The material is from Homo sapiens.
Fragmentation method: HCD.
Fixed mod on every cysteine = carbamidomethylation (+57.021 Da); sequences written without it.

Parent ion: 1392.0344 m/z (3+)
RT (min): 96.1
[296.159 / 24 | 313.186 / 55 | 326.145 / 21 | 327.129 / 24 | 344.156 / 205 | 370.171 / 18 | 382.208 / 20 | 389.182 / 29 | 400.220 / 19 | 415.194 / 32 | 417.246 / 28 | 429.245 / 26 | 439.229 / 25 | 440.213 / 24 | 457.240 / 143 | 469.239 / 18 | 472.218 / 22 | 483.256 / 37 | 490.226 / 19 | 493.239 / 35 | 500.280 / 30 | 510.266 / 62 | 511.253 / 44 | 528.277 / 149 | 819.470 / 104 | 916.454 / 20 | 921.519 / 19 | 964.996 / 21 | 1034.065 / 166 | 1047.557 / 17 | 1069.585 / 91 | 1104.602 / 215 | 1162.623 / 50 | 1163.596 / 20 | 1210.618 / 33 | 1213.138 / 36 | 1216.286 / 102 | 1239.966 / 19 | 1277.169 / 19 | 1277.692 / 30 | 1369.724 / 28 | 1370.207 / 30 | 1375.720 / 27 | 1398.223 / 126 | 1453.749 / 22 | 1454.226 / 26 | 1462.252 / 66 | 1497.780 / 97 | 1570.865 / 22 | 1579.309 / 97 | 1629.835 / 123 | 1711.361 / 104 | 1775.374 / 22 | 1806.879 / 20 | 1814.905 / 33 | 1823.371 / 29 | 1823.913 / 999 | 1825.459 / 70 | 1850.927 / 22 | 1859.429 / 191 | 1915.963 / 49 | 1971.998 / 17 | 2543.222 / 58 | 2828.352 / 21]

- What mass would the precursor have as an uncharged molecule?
  4173.081 Da; that is (m/z − 1.00728) times 3.

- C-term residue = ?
  Phenylalanine, F.

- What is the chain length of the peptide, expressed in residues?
  38 residues.

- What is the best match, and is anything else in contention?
  #1 SQQLAPQYTYAQGGQQTWAPERPLVGVN(+0.98)GLDVTSLRPF - confident

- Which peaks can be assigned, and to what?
  313.186 → int(QLA)
326.145 → b3-H2O+
327.129 → b3-NH3+
344.156 → b3+
389.182 → int(PQY)
415.194 → int(GQQT)
429.245 → a4+
439.229 → b4-H2O+
440.213 → b4-NH3+
457.240 → b4+
490.226 → int(PQYT)
500.280 → a5+
510.266 → b5-H2O+
511.253 → b5-NH3+
528.277 → b5+
819.470 → y7+
916.454 → b8+
1034.065 → y19++
1069.585 → y20++
1104.602 → y10+
1162.623 → y21++
1213.138 → y22++
1277.169 → y23++
1369.724 → y25++
1375.720 → y13+
1398.223 → y26++
1453.749 → y27-NH3++
1462.252 → y27++
1497.780 → y28++
1570.865 → y15-NH3+
1579.309 → y29++
1629.835 → y30++
1711.361 → y31++
1775.374 → y32++
1814.905 → y33-H2O++
1823.913 → y33++
1850.927 → y34-NH3++
1859.429 → y34++
1915.963 → y35++

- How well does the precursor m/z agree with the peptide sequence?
  m/z calculated: 1392.0379. Resulting error: -2.5 ppm.

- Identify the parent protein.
  Filamin-A (FLNA, P21333), residues 1754 to 1791.